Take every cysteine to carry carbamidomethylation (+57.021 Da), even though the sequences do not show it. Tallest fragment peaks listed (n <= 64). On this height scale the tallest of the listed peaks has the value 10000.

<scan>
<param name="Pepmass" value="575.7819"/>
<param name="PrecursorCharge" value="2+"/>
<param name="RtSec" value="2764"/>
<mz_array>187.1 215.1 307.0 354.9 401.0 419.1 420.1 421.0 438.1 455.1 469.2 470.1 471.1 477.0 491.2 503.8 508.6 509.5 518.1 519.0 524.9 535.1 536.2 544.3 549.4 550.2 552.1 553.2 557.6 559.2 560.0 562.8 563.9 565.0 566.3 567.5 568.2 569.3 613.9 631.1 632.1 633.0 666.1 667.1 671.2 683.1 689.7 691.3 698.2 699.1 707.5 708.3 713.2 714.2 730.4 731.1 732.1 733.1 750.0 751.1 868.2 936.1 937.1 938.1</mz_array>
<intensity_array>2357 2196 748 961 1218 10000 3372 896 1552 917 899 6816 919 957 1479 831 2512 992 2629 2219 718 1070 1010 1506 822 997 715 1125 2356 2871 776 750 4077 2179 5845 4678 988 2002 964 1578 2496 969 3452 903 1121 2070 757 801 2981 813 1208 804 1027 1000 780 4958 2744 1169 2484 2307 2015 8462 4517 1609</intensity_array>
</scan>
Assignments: 215.1: b2, 307.0: y2, 401.0: b4, 477.0: y4, 524.9: y9(2+), 563.9: y5, 566.3: precursor-18(2+), 731.1: b7, 732.1: b7 13C, 750.0: y6, 936.1: y8, 937.1: y8 13C
Interpretation: TLGEWSGLCK
Confidence: high, 99%
Other possibilities: nothing close
Modified residues: only the fixed ones
Theoretical neutral mass: 1149.5488 Da
Backbone bonds with an ion: 7 of 9
Neutral mass: 1149.549 Da
Residues the ladder does not order: G3-E4, C9-K10

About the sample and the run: Enzyme used for proteolysis: trypsin. MS2 fragmentation method: CID. The fragment scans are low resolution (about ±0.5 m/z).